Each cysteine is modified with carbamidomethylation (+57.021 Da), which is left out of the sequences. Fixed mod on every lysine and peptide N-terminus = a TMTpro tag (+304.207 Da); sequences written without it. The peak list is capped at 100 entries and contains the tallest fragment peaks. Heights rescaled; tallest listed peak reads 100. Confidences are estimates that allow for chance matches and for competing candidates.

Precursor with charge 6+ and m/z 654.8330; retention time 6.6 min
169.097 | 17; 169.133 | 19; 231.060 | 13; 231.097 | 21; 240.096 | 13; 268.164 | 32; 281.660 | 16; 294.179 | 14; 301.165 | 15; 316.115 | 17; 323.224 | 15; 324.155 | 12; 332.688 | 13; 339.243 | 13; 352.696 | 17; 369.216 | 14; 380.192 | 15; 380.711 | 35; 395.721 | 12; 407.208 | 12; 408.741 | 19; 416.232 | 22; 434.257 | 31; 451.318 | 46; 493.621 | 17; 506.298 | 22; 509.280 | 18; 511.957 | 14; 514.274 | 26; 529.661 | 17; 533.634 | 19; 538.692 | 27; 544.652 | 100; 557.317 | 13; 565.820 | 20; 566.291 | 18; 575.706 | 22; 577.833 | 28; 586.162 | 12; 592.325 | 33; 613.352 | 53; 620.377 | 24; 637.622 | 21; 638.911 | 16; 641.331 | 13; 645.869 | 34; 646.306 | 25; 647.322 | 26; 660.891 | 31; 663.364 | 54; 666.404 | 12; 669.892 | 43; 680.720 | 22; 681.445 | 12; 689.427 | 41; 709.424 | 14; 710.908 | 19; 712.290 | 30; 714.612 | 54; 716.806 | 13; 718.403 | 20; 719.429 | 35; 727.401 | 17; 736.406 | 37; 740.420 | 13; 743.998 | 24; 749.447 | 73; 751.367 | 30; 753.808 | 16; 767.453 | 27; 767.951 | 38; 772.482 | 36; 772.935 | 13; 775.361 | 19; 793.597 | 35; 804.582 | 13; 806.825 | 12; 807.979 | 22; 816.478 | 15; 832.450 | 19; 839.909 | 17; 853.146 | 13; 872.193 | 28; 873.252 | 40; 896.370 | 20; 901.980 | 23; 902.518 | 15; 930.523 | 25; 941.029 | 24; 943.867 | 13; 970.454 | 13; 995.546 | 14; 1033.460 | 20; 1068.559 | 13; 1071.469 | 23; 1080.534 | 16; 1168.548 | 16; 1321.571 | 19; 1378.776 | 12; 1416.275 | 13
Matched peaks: 451.32 [y1 +K], 689.43 [y3 +HT], 577.83 [y7^2+], 613.35 [y8^2+ +A], 669.89 [y9^2+ +I], 719.43 [y10^2+ +V], 767.95 [y11^2+ +P], 816.48 [y12^2+ +P], 544.65 [y12^3+], 902.52 [y14^2+ +TA], 592.33 [b3 +GTE], 663.36 [b4 +A], 930.52 [b7 +PAV], 660.89 [y9-18^2+], 710.91 [y10-17^2+], 807.98 [y12-17^2+], 268.16 [int. PAV], 294.18 [int. PPV]
Candidates, best first:
- GTEAPAVVTEEEDDDEETAPPVIAPRPDHTK 90%
Modifications: only the fixed ones; Precursor error: -0.7 ppm; Backbone bonds with an ion: 12 of 30; Source protein: Serine/threonine-protein kinase PAK 2 (PAK2, Q13177); Observed mass: 3922.954 Da; Residues whose order the peaks leave open: G1-E3, P5-V7, V8-E17, T18-A19, P25-D28, H29-T30

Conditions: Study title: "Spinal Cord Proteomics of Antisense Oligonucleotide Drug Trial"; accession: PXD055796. Organism of origin: Homo sapiens. Sample details: run type: fraction series; material: spinal cord tissue; extract: high-pH reversed-phase peptide fraction; fraction: 43. The proteins underwent trypsin digestion. The peptide ions were fragmented by HCD; the mass spectrometer was Orbitrap Astral.